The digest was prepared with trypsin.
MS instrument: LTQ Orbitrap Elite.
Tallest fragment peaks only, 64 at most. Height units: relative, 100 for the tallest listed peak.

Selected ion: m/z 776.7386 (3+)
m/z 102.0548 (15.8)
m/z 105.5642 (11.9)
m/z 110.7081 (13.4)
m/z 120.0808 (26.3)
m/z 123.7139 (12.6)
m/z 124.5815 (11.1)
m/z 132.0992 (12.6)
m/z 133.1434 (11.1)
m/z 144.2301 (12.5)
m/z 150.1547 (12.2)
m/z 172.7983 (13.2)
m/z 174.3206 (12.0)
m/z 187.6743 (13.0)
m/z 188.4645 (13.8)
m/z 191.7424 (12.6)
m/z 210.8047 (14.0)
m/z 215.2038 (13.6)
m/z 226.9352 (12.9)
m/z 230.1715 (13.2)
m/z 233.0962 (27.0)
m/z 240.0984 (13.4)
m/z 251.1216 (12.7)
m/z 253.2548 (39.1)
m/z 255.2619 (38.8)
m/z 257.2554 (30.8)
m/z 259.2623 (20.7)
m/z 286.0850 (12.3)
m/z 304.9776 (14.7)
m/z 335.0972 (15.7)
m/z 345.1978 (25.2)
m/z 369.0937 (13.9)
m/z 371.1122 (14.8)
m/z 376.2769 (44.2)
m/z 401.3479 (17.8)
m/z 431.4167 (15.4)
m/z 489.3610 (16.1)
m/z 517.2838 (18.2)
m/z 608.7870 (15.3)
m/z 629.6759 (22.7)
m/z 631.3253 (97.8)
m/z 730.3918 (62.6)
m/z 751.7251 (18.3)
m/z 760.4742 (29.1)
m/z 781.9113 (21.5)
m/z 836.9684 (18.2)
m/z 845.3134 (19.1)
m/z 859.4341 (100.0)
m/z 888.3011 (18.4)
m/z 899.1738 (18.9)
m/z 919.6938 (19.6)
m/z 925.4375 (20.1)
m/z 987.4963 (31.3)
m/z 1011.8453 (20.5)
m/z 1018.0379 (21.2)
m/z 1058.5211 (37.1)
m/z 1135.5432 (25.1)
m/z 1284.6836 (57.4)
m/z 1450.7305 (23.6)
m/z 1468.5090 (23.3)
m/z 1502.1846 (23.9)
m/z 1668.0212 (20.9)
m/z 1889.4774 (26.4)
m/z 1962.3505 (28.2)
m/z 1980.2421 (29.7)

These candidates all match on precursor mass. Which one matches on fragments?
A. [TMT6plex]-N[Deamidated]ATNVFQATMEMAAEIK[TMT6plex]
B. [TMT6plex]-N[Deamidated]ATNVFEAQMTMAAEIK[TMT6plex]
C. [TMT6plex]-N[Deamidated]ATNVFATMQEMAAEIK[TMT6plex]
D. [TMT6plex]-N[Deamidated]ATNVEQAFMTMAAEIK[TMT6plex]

Select D ([TMT6plex]-N[Deamidated]ATNVEQAFMTMAAEIK[TMT6plex]). Series b and y, matched ions: 7 for A, 7 for B, 7 for C and 10 for D.

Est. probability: 99%
Fragment matches: 376.2769 -> y1, 489.3610 -> y2, 760.4742 -> y5, 345.1978 -> b1, 517.2838 -> b3, 631.3253 -> b4, 730.3918 -> b5, 859.4341 -> b6, 987.4963 -> b7, 1058.5211 -> b8, 102.0548 -> imm(E), 120.0808 -> imm(F), 230.1715 -> tag ion